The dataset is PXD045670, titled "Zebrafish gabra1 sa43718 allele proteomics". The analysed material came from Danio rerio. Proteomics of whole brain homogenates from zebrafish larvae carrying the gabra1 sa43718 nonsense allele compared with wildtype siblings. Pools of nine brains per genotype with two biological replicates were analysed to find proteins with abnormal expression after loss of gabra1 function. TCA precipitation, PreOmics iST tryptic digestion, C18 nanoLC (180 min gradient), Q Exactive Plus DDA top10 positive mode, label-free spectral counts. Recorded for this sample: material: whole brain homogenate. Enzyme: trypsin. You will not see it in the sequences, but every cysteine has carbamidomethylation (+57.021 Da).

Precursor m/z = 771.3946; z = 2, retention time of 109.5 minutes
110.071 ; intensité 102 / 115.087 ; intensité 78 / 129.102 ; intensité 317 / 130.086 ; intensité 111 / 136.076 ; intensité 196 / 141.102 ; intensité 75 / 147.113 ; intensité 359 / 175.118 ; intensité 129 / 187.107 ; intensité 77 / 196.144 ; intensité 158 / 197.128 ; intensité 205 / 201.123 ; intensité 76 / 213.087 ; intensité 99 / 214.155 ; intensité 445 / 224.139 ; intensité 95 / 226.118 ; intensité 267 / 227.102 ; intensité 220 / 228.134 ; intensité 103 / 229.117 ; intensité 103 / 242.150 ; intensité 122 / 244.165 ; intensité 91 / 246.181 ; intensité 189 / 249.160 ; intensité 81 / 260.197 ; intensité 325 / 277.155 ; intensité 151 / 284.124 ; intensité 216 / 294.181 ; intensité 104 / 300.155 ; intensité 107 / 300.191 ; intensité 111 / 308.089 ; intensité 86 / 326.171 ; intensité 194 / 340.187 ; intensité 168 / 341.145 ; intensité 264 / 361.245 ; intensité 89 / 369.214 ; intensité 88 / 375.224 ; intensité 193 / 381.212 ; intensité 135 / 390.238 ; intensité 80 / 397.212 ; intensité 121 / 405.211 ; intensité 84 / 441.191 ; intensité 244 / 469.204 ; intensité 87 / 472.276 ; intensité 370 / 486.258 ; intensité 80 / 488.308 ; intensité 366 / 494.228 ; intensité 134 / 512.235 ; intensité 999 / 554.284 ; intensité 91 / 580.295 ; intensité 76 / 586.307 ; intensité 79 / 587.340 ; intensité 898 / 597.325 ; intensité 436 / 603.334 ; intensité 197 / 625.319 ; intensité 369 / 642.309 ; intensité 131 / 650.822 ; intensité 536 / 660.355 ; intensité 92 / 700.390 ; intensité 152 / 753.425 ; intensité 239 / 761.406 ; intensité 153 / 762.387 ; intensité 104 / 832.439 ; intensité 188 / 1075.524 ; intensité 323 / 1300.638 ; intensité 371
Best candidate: QLPQDQATSTPEVK
P(correct): 99%
Other candidates: none close
Modified residues: none
Calculated monoisotopic mass: 1540.7733 Da
Neutral mass: 1540.775 Da
Peak identities: 129.102 -> y(1)-H2O+; 130.086 -> y(1)-NH3+; 147.113 -> y(1)+; 214.155 -> a(2)+; 224.139 -> b(2)-H2O+; 242.150 -> b(2)+; 246.181 -> y(2)+; 326.171 -> int PEV; 341.145 -> int PQD; 375.224 -> y(3)+; 469.204 -> int PQDQ; 472.276 -> y(4)+; 642.309 -> y(12)-NH3++; 650.822 -> y(12)++; 660.355 -> y(6)+; 761.406 -> y(7)+; 762.387 -> precursor-H2O++; 832.439 -> y(8)+; 1075.524 -> y(10)+; 1300.638 -> y(12)+